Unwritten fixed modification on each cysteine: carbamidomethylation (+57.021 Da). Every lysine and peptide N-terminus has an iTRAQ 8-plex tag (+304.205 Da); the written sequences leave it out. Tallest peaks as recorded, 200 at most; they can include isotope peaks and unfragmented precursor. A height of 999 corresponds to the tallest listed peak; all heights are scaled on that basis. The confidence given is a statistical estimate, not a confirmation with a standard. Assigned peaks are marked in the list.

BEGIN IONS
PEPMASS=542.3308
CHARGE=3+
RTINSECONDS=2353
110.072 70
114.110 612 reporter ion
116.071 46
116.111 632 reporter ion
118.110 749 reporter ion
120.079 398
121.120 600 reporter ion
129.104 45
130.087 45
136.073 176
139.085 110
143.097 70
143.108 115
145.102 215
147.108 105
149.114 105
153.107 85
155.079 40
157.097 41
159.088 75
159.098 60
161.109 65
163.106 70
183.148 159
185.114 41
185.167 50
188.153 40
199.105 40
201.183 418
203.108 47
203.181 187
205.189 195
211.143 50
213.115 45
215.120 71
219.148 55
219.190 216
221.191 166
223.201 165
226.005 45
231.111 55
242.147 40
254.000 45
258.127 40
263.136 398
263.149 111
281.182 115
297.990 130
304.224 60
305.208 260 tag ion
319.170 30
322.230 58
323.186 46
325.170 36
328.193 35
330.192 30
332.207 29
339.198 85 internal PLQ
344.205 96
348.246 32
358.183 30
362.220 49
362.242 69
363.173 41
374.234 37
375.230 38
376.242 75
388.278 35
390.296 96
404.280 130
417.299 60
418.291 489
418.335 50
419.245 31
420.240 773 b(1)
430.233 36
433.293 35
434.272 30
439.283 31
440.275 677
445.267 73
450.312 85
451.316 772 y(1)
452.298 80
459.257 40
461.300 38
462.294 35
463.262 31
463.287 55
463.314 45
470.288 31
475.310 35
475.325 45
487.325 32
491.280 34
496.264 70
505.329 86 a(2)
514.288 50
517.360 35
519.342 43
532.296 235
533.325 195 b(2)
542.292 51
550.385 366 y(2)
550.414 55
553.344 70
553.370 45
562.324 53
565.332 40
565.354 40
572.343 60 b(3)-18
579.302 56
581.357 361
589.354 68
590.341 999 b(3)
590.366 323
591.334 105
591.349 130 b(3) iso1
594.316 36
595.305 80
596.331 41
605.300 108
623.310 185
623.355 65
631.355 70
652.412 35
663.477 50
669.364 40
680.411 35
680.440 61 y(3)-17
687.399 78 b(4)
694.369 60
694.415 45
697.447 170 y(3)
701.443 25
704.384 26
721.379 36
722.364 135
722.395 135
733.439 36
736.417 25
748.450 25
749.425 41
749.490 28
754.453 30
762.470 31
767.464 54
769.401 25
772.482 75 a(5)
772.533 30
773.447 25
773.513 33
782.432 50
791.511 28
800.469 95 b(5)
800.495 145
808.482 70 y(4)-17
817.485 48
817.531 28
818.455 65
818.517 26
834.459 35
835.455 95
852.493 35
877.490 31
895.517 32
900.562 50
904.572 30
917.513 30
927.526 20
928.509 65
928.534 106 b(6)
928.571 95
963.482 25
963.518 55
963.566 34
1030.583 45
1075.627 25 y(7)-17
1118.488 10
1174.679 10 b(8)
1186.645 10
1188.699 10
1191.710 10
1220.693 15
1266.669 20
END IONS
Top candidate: DLGPLQFVK (0.99)
Mods: only the fixed ones; Chemical formula: C62[13C]14H125N17[15N]2O19; Error: -6.4 ppm; Matched intensity: 36%; Measured neutral mass: 1623.971 Da

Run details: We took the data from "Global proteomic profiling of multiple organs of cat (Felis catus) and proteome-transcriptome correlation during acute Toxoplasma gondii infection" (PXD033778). In terms of species, the sample is from Felis catus. Experimental condition: time: 7 days post-infection. The proteins had been digested by trypsin. Data acquired on TripleTOF 5600.